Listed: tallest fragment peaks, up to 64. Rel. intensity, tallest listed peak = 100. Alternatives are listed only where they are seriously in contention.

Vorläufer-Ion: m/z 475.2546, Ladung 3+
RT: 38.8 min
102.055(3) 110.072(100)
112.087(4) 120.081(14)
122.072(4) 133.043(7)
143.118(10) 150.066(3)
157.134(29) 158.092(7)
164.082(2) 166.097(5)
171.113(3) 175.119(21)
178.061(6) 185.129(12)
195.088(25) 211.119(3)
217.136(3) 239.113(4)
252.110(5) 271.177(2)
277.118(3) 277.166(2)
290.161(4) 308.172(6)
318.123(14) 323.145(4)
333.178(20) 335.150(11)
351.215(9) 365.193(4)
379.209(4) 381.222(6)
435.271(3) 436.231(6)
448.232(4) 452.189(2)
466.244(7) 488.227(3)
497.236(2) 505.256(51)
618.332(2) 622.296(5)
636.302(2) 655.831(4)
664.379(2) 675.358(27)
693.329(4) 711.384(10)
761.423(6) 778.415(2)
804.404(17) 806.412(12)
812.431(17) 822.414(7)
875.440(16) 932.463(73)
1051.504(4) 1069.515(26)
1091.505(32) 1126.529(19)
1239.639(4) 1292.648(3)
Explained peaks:
175.119  y1
335.150  y2
448.232  y3
505.256  y4
618.332  y5
675.358  y6
804.404  y7
875.440  y8
932.463  y9
1069.515  y10
1126.529  y11
1239.639  y12
655.831  y13++
185.129  b2
806.412  b9
158.092  y1-NH3
318.123  y2-NH3
488.227  y4-NH3
1051.504  y10-H2O
1292.648  y13-H2O
157.134  a2
143.118  int IG-CO
171.113  int IG
195.088  int GH
252.110  int GHG
308.172  int IGH
323.145  int GHGA
365.193  int IGHG
379.209  int AIGH
102.055  immonium E
110.072  immonium H
112.087  immonium R-NH3
133.043  immonium C(cam)
Possible sequences:
#1 IAIGHGAEGIGLC(+57.02)R (0.99)
Chemical formula: C60H102N20O18S | Calculated monoisotopic mass: 1422.7402 Da

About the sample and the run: Experimental condition: organism: Treponema pedis; material: cell pellet. Proteins were subjected to digestion with trypsin. Spectra were acquired on Q Exactive.